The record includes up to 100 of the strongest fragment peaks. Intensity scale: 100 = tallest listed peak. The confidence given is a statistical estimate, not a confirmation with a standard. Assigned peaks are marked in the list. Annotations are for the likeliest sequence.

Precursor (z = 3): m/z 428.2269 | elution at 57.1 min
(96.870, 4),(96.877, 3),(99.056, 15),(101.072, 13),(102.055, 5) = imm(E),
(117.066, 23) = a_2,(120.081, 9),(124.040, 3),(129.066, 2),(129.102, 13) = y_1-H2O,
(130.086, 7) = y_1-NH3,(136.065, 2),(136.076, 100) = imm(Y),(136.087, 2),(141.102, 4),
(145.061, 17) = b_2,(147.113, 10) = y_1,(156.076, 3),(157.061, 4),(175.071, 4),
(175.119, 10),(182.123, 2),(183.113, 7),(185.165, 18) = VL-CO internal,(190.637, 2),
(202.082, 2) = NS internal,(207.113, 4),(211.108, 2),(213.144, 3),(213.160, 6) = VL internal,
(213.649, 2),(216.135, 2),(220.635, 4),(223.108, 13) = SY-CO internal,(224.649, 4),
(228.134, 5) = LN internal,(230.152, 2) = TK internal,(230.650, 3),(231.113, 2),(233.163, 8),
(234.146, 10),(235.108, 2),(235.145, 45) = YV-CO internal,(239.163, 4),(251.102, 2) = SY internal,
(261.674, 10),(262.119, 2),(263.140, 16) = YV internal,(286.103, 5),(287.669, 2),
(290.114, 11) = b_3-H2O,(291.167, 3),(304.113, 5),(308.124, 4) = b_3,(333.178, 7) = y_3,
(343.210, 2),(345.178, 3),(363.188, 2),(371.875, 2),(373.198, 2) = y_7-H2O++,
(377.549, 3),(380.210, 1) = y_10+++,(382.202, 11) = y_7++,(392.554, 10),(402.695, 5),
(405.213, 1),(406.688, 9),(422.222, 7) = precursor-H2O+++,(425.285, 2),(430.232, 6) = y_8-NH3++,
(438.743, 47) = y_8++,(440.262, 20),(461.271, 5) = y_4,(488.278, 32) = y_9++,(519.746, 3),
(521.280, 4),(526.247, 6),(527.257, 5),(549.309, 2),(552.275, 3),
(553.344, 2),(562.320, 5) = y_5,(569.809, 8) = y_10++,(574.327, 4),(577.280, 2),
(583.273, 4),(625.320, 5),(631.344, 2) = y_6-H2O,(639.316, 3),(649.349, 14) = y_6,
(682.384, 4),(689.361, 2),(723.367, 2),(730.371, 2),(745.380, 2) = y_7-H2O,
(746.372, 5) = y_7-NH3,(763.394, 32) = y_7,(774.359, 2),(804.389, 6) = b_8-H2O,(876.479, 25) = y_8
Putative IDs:
  GSYVLNSTKGEK [0.99]
PTMs: none; Formula: C55H91N15O20; Calculated mass: 1281.6565 Da; Mass error: +1.9 ppm; Share of listed intensity explained: 65%; Cleavages seen: 9 of 11; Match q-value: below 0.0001

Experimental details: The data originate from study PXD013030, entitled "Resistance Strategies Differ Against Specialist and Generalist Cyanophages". Sample conditions: organism: Synechococcus; treatment: cyanophage infection. Cleaved with trypsin. The spectra come from Q Exactive, and fragmentation was by HCD.